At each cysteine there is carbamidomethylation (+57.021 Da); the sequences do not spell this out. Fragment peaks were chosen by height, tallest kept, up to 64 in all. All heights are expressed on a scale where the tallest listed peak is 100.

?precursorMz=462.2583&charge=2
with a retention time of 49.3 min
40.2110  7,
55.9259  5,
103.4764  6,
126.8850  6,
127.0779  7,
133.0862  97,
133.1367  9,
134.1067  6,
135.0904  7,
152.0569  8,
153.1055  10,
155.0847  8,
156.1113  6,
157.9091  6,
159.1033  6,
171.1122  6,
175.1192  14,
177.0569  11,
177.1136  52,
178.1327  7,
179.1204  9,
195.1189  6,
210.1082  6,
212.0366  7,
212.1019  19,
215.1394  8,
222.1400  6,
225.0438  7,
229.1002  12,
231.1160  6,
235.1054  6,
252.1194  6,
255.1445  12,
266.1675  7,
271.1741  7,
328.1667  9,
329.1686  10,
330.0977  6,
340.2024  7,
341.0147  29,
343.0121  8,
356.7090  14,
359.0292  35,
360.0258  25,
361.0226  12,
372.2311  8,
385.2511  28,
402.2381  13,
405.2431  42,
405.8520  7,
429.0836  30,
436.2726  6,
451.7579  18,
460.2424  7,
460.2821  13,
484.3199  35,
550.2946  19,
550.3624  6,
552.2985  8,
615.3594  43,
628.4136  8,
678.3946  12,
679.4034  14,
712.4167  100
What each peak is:
y1: 175.1192
b3: 212.1019
y2-NH3: 255.1445
internal-PMV: 328.1667
y6++: 356.7090
y3: 385.2511
y7++: 405.2431
y4: 484.3199
y5: 615.3594
y6: 712.4167
Interpretation: GGPPMVLPR
ID confidence: near certain, 99%
Modifications: none
Molecular formula: C41H70N12O10S
Mass error: -4.1 ppm
Backbone bonds with an ion: 6 of 8
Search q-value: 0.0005
Protein match: CBM20 domain-containing protein (CHLRE_09g394510v5, A0A2K3DEG4)
Protein positions: 539-547
Residues the ladder does not order: L7-P8

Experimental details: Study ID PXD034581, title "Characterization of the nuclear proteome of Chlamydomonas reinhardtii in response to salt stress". The biological source of the sample is Chlamydomonas reinhardtii. The sample: strain: CC-503 cw92 mt+; material: cells; extract: nuclear proteins; medium: TAP medium; time: 24 h. The sample was digested using trypsin. The peptides were measured on maXis.